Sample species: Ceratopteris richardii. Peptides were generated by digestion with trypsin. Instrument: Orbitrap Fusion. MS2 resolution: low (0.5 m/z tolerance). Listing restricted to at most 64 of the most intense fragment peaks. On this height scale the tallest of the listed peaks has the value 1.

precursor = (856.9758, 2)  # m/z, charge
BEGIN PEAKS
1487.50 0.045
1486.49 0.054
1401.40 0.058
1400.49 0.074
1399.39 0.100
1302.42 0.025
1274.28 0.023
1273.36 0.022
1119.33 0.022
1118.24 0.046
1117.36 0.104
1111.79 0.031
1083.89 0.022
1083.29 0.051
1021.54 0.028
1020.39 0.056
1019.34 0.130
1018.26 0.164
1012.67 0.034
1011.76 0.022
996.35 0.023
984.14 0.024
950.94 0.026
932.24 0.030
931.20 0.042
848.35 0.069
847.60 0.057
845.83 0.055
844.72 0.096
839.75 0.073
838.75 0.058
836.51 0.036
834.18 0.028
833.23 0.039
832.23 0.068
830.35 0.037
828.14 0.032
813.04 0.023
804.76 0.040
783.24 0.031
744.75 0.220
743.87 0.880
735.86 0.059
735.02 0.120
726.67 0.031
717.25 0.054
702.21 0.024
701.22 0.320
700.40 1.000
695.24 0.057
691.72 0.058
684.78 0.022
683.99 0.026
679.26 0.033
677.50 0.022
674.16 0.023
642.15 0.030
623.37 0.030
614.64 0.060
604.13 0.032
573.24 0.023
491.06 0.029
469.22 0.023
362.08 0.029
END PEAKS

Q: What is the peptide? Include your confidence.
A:
* ILSPGQVSVDLLEGGTK 0.99

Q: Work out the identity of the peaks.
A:
362.08,y4
491.06,y5
604.13,y6
717.25,y7
832.23,y8
931.20,y9
1018.26,y10
1117.36,y11
1302.42,y13
1399.39,y14
700.40,y14²⁺
1486.49,y15
743.87,y15²⁺
695.24,b7
996.35,b10
735.02,y15-H2O²⁺ or y15-NH3²⁺
833.23,y8+i
932.24,y9+i
1019.34,y10+i
1118.24,y11+i
1400.49,y14+i
1487.50,y15+i